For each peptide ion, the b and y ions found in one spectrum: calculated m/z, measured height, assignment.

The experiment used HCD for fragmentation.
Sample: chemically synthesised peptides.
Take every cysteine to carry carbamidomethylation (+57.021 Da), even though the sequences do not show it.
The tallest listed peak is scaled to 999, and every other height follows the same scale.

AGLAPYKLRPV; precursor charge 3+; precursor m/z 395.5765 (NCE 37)
129.0659 <130> <b2>
215.1390 <170> <y2>
242.1499 <80> <b3>
306.7132 <30> <y5²⁺>
371.2401 <150> <y3>
388.2449 <80> <y6²⁺>
436.7713 <250> <y7²⁺>
472.2898 <60> <y8²⁺>
484.3242 <490> <y4>
612.4191 <809> <y5>
775.4825 <999> <y6>
872.5353 <769> <y7>
943.5724 <100> <y8>

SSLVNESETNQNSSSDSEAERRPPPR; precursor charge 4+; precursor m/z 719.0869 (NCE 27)
175.0713 <21> <b2>
288.1554 <161> <b3>
387.2238 <64> <b4>
389.7434 <21> <y6²⁺>
501.2667 <21> <b5>
597.8206 <43> <y10²⁺>
630.3093 <21> <b6>
642.9719 <21> <y17³⁺>
676.6545 <118> <y18³⁺>
719.6687 <247> <y19³⁺>
748.6794 <408> <y20³⁺>
785.8820 <21> <y14²⁺>
791.6935 <258> <y21³⁺>
829.7079 <999> <y22³⁺>
842.9035 <21> <y15²⁺>
862.7307 <387> <y23³⁺>
900.4095 <64> <b25³⁺>
1122.5154 <11> <y20²⁺>

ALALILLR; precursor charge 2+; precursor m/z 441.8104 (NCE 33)
175.1190 <90> <y1>
185.1284 <390> <b2>
256.1656 <210> <b3>
288.2030 <60> <y2>
369.2496 <40> <b4>
401.2871 <180> <y3>
482.3337 <10> <b5>
514.3712 <440> <y4>
627.4552 <340> <y5>
698.4923 <999> <y6>
811.5764 <20> <y7>

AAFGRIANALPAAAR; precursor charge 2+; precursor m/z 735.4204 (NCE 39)
143.0815 <180> <b2>
175.1190 <999> <y1>
246.1561 <90> <y2>
290.1499 <90> <b3>
317.1932 <80> <y3>
347.1714 <50> <b4>
388.2303 <50> <y4>
401.2219 <90> <b8²⁺>
436.7405 <160> <b9²⁺>
484.2878 <10> <y10²⁺>
485.2831 <669> <y5>
493.2825 <50> <b10²⁺>
503.2725 <260> <b5>
541.8089 <30> <b11²⁺>
562.3384 <50> <y11²⁺>
590.8491 <80> <y12²⁺>
598.3671 <190> <y6>
616.3566 <50> <b6>
664.3833 <60> <y13²⁺>
669.4042 <240> <y7>
687.3937 <60> <b7>
699.9019 <40> <y14²⁺>
783.4471 <340> <y8>
801.4366 <160> <b8>
854.4843 <669> <y9>
872.4737 <500> <b9>
967.5684 <480> <y10>
985.5578 <519> <b10>
1153.6477 <70> <b12>
1224.6848 <70> <b13>
1295.7219 <60> <b14>

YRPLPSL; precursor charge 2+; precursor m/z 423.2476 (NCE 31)
132.1019 <210> <y1>
219.1339 <50> <y2>
265.6579 <20> <b4²⁺>
314.1843 <90> <b5²⁺>
316.1867 <210> <y3>
320.1717 <210> <b2>
417.2245 <50> <b3>
530.3085 <999> <b4>
682.4246 <10> <y6>
714.3933 <260> <b6>

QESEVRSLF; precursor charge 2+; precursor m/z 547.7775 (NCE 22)
166.0863 <999> <y1>
258.1085 <242> <b2>
279.1703 <61> <y2>
419.2269 <61> <y7²⁺>
465.2380 <242> <b8²⁺>
522.3035 <363> <y4>
621.3719 <363> <y5>
729.3526 <30> <b6>
750.4145 <121> <y6>
837.4465 <605> <y7>
929.4687 <212> <b8>
966.4891 <91> <y8>